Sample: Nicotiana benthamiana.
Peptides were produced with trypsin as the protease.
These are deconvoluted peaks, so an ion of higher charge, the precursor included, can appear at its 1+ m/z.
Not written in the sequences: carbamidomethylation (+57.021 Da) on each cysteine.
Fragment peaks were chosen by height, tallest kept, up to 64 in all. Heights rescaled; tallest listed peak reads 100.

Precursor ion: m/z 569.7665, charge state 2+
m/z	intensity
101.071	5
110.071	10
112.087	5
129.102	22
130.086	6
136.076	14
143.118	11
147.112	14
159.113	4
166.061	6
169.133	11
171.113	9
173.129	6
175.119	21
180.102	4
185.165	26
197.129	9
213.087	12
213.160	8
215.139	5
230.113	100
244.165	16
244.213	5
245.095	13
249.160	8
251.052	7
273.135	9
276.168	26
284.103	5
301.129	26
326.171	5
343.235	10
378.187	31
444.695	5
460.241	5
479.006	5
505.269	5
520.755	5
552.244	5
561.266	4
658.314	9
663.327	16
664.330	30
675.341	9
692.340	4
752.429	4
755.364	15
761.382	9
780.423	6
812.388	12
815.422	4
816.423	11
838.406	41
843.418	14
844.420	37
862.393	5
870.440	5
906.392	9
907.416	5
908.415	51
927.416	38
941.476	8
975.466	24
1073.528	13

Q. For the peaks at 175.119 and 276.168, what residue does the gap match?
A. Measured gap 101.049 versus residue mass 101.048: a match to threonine (T).

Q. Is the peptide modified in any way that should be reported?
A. No, nothing to report.

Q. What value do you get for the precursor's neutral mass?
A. 1137.518 Da, which is the difference m/z − 1.00728 multiplied by 2.

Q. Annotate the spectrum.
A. 175.119: y(1), 276.168: y(2), 675.341: y(6), 838.406: y(7), 975.466: y(8), 301.129: b(2), 658.314: y(6)-NH3, 273.135: a(2), 110.071: immonium H, 112.087: immonium R-NH3, 136.076: immonium Y

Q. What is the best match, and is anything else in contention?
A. YHYNVADTR
Probability correct: 99%

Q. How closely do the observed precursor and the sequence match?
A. theoretical_mz=569.7674; error=-1.6 ppm.

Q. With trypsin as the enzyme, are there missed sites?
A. It has none.

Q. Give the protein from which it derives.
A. non-specific serine/threonine protein kinase (LOC104226336, A0A1U7WQT7, Nicotiana sylvestris), residues 502 to 510 (shared; other genes: 3).

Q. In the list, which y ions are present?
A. y1, y2, y6, y7 and y8.